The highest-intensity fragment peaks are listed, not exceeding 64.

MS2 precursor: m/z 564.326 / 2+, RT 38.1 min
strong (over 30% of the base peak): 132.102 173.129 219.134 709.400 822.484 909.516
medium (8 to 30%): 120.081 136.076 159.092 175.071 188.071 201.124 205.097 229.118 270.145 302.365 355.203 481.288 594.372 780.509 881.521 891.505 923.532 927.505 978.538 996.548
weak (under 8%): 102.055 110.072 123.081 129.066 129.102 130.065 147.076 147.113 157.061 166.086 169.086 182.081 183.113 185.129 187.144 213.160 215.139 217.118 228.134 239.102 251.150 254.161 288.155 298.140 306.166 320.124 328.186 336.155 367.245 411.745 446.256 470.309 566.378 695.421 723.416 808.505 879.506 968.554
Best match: RPINLDLSSL (0.99)
Modifications: none
Formula: C49H86N14O16
Calculated mass: 1126.6346 Da
Matched intensity: 62%
Bonds covered: 8 of 9
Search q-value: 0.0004
Organism: Legionella pneumophila
Measured neutral mass: 1126.637 Da
Specificity: one end was not made by the enzyme
Fragment assignments: y1 at 132.102; internal SS-CO at 147.076; internal SS-H2O at 157.061; internal SS at 175.071; y2-H2O at 201.124; y2 at 219.134; internal IN at 228.134; internal LD at 229.118; b2 at 254.161; y3-H2O at 288.155; y3 at 306.166; b6++ at 355.203; b3 at 367.245; b7++ at 411.745; b8-H2O++ at 446.256; b4 at 481.288; a5 at 566.378; b5 at 594.372; b6 at 709.400; b7 at 822.484; a8 at 881.521; b8-H2O at 891.505; b8 at 909.516; a9 at 968.554; b9-H2O at 978.538; b9 at 996.548

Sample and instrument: The sample was taken from Legionella pneumophila. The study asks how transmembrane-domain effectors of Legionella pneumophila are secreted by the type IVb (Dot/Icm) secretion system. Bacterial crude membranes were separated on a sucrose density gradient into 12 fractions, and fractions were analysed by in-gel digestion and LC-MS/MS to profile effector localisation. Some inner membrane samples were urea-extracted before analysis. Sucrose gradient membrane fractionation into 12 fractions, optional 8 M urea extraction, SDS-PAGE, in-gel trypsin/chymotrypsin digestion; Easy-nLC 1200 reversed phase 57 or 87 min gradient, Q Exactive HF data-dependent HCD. Proteins were digested with trypsin. Fragmentation = HCD.